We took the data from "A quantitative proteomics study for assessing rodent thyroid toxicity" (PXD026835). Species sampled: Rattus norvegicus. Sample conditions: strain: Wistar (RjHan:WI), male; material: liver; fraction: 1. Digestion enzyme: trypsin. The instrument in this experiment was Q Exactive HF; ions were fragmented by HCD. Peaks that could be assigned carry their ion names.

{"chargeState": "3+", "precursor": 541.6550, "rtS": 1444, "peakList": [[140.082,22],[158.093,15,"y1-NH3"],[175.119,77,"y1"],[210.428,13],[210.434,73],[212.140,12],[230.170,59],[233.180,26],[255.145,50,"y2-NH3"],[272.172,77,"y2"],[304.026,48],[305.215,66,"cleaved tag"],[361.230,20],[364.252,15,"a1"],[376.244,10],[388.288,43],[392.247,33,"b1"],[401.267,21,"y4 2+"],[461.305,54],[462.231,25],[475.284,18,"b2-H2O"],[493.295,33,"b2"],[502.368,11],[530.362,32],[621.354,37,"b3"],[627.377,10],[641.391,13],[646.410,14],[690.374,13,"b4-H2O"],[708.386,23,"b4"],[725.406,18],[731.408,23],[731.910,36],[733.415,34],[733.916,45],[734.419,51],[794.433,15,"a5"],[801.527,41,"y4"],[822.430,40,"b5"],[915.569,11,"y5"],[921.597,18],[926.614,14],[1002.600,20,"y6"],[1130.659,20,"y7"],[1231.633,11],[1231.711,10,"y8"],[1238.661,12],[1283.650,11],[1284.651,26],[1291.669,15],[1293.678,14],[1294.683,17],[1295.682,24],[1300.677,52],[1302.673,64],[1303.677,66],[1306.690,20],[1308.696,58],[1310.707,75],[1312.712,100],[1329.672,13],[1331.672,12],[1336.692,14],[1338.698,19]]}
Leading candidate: [TMTpro]-STQSNPK[TMTpro]PR
Probability correct: 0.99
Alternatives: nothing close
PTMs: a TMTpro tag on the N-terminus and a TMTpro tag on K7
Formula: C57[13C]14H121N17[15N]4O21
Calculated monoisotopic mass: 1621.9397 Da
Error: +2.1 ppm
Matched intensity: 32%
Bond coverage: 7 of 8
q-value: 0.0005
Measured neutral mass: 1621.943 Da
Specificity: one end was not made by the enzyme
Residues the ladder does not order: P6-K7